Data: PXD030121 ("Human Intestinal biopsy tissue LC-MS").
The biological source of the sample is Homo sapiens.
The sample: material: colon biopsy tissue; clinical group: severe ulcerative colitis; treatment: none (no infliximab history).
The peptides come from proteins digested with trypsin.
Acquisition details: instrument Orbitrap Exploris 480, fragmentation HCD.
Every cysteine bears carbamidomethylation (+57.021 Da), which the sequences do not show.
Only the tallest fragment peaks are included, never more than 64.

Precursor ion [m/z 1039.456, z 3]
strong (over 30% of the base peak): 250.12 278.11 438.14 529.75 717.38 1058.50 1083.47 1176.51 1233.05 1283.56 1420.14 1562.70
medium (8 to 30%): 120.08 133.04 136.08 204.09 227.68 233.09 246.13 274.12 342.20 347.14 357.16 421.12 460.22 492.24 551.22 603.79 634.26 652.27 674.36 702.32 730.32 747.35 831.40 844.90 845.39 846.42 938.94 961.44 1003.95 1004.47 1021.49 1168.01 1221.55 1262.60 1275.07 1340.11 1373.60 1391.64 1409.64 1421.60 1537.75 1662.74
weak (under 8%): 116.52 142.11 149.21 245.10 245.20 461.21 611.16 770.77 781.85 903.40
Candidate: NYCLTLWCENTVGDQGFPDEPKESEK [very high]
PTMs: only the fixed ones; Calculated monoisotopic mass: 3115.3539 Da; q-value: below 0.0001; Taxon: Homo sapiens; Measured neutral mass: 3115.346 Da
Assigned peaks:
120.08 → Imm-F
133.04 → Imm-C(cam)
136.08 → Imm-Y
246.13 → int CL-CO
250.12 → a2
274.12 → int CL
278.11 → b2
421.12 → b3-NH3
438.14 → b3
492.24 → y4
529.75 → y9++
551.22 → b4
634.26 → b5-H2O
652.27 → b5
717.38 → y6
747.35 → b6-H2O
781.85 → y14++
831.40 → y15++
846.42 → y7
938.94 → y17++
961.44 → y8
1058.50 → y9
1083.47 → y19++
1168.01 → y20-NH3++
1176.51 → y20++
1233.05 → y21++
1262.60 → y11
1275.07 → y22-NH3++
1283.56 → y22++
1340.11 → y23++
1373.60 → y12-NH3
1420.14 → y24++
1562.70 → y14